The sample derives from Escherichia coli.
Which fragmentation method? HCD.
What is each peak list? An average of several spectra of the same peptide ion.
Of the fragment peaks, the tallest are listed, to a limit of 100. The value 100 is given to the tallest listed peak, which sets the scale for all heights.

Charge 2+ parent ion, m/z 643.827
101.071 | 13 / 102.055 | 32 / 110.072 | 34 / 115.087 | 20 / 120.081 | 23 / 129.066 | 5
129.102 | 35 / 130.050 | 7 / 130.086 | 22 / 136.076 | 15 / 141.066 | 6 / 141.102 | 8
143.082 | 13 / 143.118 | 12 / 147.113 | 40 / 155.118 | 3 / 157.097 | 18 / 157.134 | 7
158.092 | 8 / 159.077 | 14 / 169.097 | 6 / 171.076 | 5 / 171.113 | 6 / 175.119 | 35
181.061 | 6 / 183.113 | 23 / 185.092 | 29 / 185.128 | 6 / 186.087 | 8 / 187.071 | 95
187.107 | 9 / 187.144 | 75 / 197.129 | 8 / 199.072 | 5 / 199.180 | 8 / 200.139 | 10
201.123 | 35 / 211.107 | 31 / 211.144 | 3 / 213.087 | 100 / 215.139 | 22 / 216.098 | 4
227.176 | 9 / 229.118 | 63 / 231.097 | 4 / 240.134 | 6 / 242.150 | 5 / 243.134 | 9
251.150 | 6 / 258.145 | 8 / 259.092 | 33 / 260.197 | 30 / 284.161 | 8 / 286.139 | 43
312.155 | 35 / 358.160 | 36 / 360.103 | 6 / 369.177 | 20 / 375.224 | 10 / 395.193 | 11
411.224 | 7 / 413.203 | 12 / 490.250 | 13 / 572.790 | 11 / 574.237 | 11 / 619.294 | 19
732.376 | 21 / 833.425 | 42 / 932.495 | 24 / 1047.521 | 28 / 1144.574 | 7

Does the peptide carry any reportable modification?
No.

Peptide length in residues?
Its length is 12 residues.

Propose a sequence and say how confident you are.
1. AAPDVTLEDDLK (99%)

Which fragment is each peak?
  147.11 y1
  260.20 y2
  375.22 y3
  490.25 y4
  619.29 y5
  732.38 y6
  833.43 y7
  932.50 y8
  1047.52 y9
  1144.57 y10
  572.79 y10²⁺
  143.08 b2
  240.13 b3
  129.10 y1-H2O
  130.09 y1-NH3
  115.09 a2
  312.16 int PDV
  358.16 int LED
  360.10 int EDD
  413.20 int PDVT
  102.06 imm. E

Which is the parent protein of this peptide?
Multifunctional CCA protein (cca, P06961), residues 78 to 89.

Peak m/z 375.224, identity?
The signal at m/z 375.224 is annotated y3: the last 3 residues (DLK), charge 1+.

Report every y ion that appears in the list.
y1, y2, y3, y4, y5, y6, y7, y8, y9 and y10.

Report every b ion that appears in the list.
b2 and b3.